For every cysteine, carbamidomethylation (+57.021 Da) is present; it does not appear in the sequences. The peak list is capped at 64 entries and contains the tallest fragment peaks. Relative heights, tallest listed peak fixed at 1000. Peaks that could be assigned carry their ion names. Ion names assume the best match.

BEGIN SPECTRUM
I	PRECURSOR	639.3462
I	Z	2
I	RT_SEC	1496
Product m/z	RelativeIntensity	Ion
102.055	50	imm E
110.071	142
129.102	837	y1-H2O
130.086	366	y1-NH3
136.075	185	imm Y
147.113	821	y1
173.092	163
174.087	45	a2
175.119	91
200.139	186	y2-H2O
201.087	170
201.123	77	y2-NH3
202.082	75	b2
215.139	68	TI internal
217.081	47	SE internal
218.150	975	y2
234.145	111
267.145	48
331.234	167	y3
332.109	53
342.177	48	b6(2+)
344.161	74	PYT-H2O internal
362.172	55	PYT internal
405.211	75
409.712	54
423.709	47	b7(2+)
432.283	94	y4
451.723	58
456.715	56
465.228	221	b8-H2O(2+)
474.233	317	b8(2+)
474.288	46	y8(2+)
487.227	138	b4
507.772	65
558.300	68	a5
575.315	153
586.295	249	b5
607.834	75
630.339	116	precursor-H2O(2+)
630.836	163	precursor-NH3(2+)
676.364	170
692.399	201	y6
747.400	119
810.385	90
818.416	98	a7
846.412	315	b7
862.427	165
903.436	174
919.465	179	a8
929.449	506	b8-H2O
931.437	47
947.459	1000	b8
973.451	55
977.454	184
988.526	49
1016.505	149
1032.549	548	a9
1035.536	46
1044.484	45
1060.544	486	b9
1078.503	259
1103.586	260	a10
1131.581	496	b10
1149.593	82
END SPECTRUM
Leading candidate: NSERVPYTIAK
P(correct): 99%
Close rivals: none
PTMs: none; Calculated mass: 1276.6776 Da; Cleavages seen: 9 of 10; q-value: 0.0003
Another precursor seems to contribute: AETDDATGLTER (2+, m/z 639.79): 175.119: y1, 201.087: b2, 405.211: y3, 575.315: y5, 676.364: y6, 747.400: y7, 862.427: y8, 977.454: y9, 1078.503: y10

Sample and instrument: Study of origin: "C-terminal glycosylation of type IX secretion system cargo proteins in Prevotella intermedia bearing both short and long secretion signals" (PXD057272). Organism of origin: Prevotella intermedia ATCC 25611 = DSM 20706. The sample: strain: ATCC 25611; medium: brain-heart infusion and tryptic soy broth with hemin, vitamin K and cysteine; time: 24 h growth. Enzymatic digestion was performed using trypsin. Recorded on Orbitrap Fusion Lumos.